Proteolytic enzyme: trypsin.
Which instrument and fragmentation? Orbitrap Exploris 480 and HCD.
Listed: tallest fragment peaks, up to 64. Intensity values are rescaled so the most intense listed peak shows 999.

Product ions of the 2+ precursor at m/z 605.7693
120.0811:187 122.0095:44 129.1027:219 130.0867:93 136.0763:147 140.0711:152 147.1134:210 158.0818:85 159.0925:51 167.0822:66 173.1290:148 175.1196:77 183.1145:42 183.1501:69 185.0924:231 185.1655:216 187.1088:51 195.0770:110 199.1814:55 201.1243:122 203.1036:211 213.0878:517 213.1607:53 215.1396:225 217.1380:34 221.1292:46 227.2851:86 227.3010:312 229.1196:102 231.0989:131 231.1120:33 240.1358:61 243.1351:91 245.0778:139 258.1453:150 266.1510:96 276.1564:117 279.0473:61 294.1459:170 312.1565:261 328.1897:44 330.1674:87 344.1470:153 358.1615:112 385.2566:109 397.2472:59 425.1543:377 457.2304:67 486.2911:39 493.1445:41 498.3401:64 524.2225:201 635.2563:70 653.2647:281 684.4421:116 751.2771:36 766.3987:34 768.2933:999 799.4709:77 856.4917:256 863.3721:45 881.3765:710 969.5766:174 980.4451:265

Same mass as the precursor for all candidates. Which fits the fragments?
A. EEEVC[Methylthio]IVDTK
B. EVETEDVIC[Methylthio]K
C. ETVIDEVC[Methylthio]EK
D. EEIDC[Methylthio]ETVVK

Candidate C, ETVIDEVC[Methylthio]EK.

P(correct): 99%
Fragment annotation:
y1-H2O 129.1027
y1-NH3 130.0867
y1 147.1134
internal TV-CO 173.1290
internal TV-H2O 183.1145
internal VI-CO 185.1655
internal TV 201.1243
a2 203.1036
b2-H2O 213.0878
internal VI 213.1607
internal ID 229.1196
b2 231.0989
internal DE 245.0778
y2-H2O 258.1453
y2 276.1564
internal C[Methylthio]E 279.0473
b3-H2O 312.1565
internal VID 328.1897
b3 330.1674
internal DEV 344.1470
internal IDE 358.1615
y3 425.1543
internal VIDE 457.2304
internal DEVC[Methylthio] 493.1445
y4 524.2225
y5-H2O 635.2563
y5 653.2647
y6 768.2933
y7-H2O 863.3721
y7 881.3765
y8 980.4451